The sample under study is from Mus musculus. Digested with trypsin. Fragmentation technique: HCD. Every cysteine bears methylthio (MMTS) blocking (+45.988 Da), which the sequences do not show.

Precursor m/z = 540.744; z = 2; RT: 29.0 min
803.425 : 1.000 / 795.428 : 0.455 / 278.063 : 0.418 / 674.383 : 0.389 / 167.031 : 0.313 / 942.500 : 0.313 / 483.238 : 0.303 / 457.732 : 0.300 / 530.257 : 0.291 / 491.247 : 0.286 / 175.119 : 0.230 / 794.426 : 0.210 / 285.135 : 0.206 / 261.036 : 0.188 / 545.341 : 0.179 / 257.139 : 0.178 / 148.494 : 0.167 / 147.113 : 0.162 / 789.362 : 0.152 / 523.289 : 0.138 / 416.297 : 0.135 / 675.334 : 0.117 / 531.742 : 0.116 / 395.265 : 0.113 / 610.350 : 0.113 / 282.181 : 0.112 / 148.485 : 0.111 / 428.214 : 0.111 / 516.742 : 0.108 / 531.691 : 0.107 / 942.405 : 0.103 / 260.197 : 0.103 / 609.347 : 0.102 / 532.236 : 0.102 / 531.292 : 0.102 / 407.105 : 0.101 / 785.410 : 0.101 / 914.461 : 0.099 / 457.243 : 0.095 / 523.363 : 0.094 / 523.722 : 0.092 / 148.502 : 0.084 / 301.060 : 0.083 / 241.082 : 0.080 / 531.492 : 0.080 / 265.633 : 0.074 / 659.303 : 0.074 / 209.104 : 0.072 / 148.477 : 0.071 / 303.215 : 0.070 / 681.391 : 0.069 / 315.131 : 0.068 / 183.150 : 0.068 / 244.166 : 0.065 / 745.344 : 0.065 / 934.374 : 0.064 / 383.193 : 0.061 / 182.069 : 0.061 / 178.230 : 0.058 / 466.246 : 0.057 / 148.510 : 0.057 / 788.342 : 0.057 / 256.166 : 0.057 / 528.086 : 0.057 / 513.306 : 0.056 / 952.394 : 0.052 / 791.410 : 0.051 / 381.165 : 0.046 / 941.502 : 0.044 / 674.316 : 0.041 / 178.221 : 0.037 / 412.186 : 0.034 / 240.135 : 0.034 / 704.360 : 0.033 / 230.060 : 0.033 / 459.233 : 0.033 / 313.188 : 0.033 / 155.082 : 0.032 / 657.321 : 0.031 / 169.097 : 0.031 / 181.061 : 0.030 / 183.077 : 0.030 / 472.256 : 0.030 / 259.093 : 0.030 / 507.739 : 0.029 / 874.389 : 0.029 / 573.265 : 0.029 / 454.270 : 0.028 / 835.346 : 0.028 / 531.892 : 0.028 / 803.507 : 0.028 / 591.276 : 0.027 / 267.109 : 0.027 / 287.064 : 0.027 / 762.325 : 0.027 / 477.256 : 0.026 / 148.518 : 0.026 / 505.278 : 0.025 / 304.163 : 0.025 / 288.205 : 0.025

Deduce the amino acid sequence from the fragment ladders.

Given a precursor m/z of 540.744 and a charge of 2+, the neutral mass equals 1079.473 Da.

Series: y; read from: C-terminus; start: water plus a proton (19.018):
y1 147.113: +128.095 = K
y2 303.215: +156.102 = R
y3 416.297: +113.082 = L/I
y4 545.341: +129.044 = E
y5 674.383: +129.042 = E
y6 803.425: +129.042 = E
Subtracting the last y ion from MH+: 277.06 = a gap that could be C(+45.99) + Q

Beginning at a proton (1.007), read the b ions from the N-terminus:
b2 278.063: +277.056 = a gap that could be C(+45.99) + Q
b3 407.105: +129.042 = E
b? 934.374: +527.269 = an open gap
Remainder from the last b ion to MH+ minus water: 128.10 = K

Result: [277.056 Da]EEELRK, incomplete where a mass is shown. Leu and Ile weigh the same, so both are written L.

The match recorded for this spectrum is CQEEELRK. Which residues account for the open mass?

Gap 277.056 -> C(+45.99)Q (277.055)
Peptide mass: 1079.474 Da (calculated).

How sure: very high, 99%
Annotated peaks: 803.425: y6 | 278.063: b2 | 674.383: y5 | 457.732: y7-NH3++ | 261.036: b2-NH3 | 545.341: y4 | 147.113: y1 | 416.297: y3 | 531.742: precursor-H2O++ | 532.236: precursor-NH3++ | 407.105: b3 | 785.410: y6-H2O | 914.461: y7-NH3 | 457.243: y7-H2O++ | 303.215: y2 | 934.374: b7 | 466.246: y7++